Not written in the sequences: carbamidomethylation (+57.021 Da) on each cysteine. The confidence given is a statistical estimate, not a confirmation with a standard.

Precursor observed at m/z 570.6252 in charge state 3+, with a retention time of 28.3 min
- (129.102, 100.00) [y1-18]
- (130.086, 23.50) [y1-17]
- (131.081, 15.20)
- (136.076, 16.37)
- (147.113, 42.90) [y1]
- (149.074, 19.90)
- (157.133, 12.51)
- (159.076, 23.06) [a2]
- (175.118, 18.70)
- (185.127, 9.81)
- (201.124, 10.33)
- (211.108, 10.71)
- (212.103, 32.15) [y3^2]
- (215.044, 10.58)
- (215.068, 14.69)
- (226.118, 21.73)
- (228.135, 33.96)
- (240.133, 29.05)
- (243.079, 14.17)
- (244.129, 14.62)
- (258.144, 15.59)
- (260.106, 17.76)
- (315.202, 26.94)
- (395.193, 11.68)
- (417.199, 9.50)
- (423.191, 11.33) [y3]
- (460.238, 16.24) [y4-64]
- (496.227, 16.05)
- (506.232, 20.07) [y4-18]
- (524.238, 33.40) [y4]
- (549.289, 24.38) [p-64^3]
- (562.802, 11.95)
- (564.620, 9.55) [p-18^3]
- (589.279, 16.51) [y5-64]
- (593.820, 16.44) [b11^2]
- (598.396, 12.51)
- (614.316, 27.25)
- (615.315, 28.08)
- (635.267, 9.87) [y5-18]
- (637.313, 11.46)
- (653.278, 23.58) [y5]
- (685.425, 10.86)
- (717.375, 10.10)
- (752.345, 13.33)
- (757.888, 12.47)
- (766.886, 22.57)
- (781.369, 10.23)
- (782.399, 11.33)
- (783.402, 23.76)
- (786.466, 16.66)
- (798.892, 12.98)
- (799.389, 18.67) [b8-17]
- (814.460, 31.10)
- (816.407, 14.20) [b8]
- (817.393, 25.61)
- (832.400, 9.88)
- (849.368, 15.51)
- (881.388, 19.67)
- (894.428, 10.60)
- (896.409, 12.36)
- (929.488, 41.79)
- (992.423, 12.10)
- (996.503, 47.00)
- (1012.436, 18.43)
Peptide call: DALTAEKSKIETEM(ox)K
Match probability: 90%
Modifications: oxidation on M14; Chemical formula: C71H124N18O28S; Theoretical neutral mass: 1708.8553 Da; Precursor error: -0.9 ppm; Share of listed intensity explained: 34%; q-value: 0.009; From protein: Calcyclin-binding protein (CACYBP, Q3T168); Taxon: Bos taurus; Order taken from the database: D1-S8, K9-I10, E13-M14

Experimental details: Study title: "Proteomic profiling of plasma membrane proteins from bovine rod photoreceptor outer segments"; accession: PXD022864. Organisms in this study: Bos taurus and Mus musculus. Conditions of this sample: material: retina serial section; section number: 6. The digest was prepared with trypsin. The spectra come from Q Exactive HF, and fragmentation was by HCD.